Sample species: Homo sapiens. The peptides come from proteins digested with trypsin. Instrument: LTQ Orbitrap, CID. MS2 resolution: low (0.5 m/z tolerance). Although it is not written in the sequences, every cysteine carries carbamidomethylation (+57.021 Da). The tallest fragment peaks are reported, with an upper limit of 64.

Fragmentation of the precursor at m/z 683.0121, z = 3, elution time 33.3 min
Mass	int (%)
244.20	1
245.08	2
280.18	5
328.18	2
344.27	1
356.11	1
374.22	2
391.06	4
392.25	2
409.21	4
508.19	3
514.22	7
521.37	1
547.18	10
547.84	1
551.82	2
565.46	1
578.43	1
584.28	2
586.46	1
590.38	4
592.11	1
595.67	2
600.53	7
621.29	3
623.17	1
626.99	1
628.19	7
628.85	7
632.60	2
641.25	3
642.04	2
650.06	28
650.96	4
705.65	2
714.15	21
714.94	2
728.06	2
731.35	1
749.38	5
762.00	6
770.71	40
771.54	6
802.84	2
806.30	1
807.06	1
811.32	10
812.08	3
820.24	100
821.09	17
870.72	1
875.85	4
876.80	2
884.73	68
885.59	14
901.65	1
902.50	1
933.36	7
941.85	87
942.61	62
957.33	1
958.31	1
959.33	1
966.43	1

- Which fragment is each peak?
  820.24 [b(15)^2], 941.85 [b(17)^2], 884.73 [b(16)^2], 770.71 [b(14)^2], 650.06 [b(12)^2], 714.15 [b(13)^2], 811.32 [b(15)-H2O^2 or b(15)-NH3^2], 547.18 [b(15)^3], 600.53 [b(11)^2], 280.18 [y(2)], 749.38 [y(6)], 409.21 [y(3)], 508.19 [y(4)], 621.29 [y(5)]

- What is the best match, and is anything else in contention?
  1) ALSKHQDFNSAVQLVENF - confident

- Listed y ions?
  y2, y3, y4, y5 and y6.

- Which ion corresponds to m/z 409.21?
  You are looking at y(3) at m/z 409.21, which corresponds to the last 3 residues (ENF), charge 1+.